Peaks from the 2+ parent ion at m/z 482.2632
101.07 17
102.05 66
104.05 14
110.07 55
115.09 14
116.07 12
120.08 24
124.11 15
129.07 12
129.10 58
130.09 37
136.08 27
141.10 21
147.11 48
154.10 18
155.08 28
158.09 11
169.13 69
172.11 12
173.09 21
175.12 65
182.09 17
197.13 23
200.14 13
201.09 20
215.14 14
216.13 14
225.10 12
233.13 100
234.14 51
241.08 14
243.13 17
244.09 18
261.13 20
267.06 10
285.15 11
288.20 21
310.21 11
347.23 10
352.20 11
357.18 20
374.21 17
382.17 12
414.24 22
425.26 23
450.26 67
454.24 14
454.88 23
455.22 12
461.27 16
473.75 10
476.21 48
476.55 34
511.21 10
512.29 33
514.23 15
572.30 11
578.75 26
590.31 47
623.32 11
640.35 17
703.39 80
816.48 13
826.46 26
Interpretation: M(ox)LIENLSK
Match probability: 0.99
PTMs: oxidation on M1
Molecular formula: C41H74N10O14S
Precursor neutral mass: 962.512 Da
Peak labels: a_2 (233.13), y_6 (703.39), parent-CH4SO^2 (450.26), immonium E (102.05), y_1-H2O (129.10), y_2 (234.14), y_1 (147.11), y_5 (590.31), y_1-NH3 (130.09), b_2-CH4SO (197.13), IEN internal (357.18), b_2 (261.13), b_3 (374.21), y_4 (461.27), immonium M (104.05), y_2-H2O (216.13), y_7 (816.48), y_6^2 (352.20), b_3-CH4SO (310.21), y_5-H2O (572.30), parent-NH3^2 (473.75), y_3 (347.23)

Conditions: Origin (species): Brugia malayi. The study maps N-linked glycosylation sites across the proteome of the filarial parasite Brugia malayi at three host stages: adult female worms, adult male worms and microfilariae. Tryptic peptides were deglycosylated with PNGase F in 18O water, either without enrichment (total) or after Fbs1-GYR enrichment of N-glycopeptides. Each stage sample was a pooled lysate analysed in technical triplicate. Worm lysis in SDS/DTT, FASP trypsin digestion, optional Fbs1-GYR N-glycopeptide enrichment, PNGase F deglycosylation in 18O water; nanoLC C18 (Aurora 25 cm) 180 min gradient, Q Exactive, top-10 stepped-energy HCD, technical triplicates. The sample: material: whole worms; time: adult male; treatment: PNGase F deglycosylation in 18O water; extract: total tryptic peptides (no enrichment). Enzymatic digestion was performed using trypsin. MS used: Q Exactive.